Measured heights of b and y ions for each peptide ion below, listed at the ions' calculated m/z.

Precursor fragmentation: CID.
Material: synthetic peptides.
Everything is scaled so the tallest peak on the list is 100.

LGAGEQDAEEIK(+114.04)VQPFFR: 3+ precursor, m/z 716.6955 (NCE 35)
-----
566.309[100] [y4]
694.367[51] [y5]
793.436[46] [y6]
953.968[30] [y15++]
1113.506[30] [b11]
518.290[28] [y7++]
678.326[25] [b12++]
860.936[17] [y13++]
791.889[16] [b14++]
1000.422[15] [b10]
574.832[13] [y8++]
871.379[11] [b9]
1035.573[11] [y7]
1017.998[10] [y17++]
989.487[9] [y16++]
671.299[8] [b7]
796.907[8] [y12++]
739.394[7] [y11++]
925.458[7] [y14++]
987.484[7] [b17++]
556.273[5] [b6]
639.354[5] [y9++]
322.187[4] [y2]
428.214[4] [b5]
703.875[4] [y10++]
742.337[4] [b8]
469.256[3] [y3]
242.150[2] [b3]
727.860[2] [b13++]
1148.657[2] [y8]
397.221[1] [y6++]
840.415[1] [b15++]
913.950[1] [b16++]
1355.644[1] [b12]
-----

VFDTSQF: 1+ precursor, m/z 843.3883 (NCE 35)
-----
678.309[100] [b6]
550.251[21] [b5]
463.219[18] [b4]
597.251[12] [y5]
482.225[7] [y4]
294.145[6] [y2]
381.177[6] [y3]
362.171[4] [b3]
744.320[2] [y6]
-----

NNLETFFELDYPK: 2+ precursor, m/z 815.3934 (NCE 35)
-----
1159.567[100] [y9]
1288.610[83] [y10]
911.451[82] [y7]
1058.519[48] [y8]
764.383[43] [y6]
1223.558[41] [b10]
407.229[37] [y3]
1401.694[33] [y11]
342.177[31] [b3]
522.256[30] [y4]
635.340[29] [y5]
1386.621[25] [b11]
701.350[24] [y11++]
471.220[20] [b4]
719.336[16] [b6]
1108.531[15] [b9]
995.447[13] [b8]
572.267[12] [b5]
244.166[10] [y2]
758.372[7] [y12++]
866.404[7] [b7]
229.093[3] [b2]
1483.674[2] [b12]
-----

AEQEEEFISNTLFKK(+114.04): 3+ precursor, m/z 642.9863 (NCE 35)
-----
864.494[100] [y6]
863.342[71] [b7]
536.319[36] [y3]
799.907[25] [y12++]
649.403[15] [y4]
606.343[13] [y9++]
389.251[10] [y2]
476.267[10] [y7++]
976.426[10] [b8]
201.087[9] [b2]
735.385[9] [y11++]
951.526[9] [y7]
532.809[8] [y8++]
750.451[8] [y5]
261.156[7] [y1]
716.273[7] [b6]
587.231[6] [b5]
670.864[5] [y10++]
329.146[4] [b3]
458.188[4] [b4]
928.457[4] [y14++]
375.729[2] [y5++]
1063.458[2] [b9]
1064.610[2] [y8]
1278.548[2] [b11]
-----

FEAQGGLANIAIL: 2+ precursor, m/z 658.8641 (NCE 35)
-----
1072.542[100] [b11]
614.387[35] [y6]
703.341[29] [b7]
543.350[21] [y5]
774.378[21] [b8]
1001.505[21] [b10]
841.514[15] [y9]
245.186[12] [y2]
888.421[12] [b9]
429.307[9] [y4]
476.214[9] [b4]
1185.626[9] [b12]
277.118[6] [b2]
316.223[6] [y3]
348.155[6] [b3]
590.257[6] [b6]
727.471[6] [y7]
969.573[6] [y10]
533.235[3] [b5]
784.493[3] [y8]
-----

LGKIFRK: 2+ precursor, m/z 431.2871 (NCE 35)
-----
563.366[100] [y4]
374.745[72] [y6++]
450.282[70] [y3]
346.234[66] [y5++]
412.292[47] [b4]
358.234[19] [b6++]
299.208[17] [b3]
691.461[17] [y5]
748.483[15] [y6]
715.461[13] [b6]
147.113[7] [y1]
282.187[7] [y4++]
303.214[7] [y2]
171.113[5] [b2]
559.360[5] [b5]
-----

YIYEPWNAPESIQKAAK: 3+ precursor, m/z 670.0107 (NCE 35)
-----
866.439[100] [y15++]
720.386[23] [y13++]
784.907[17] [y14++]
277.155[11] [b2]
569.261[6] [b4]
578.820[4] [y11++]
922.981[4] [y16++]
440.218[3] [b3]
-----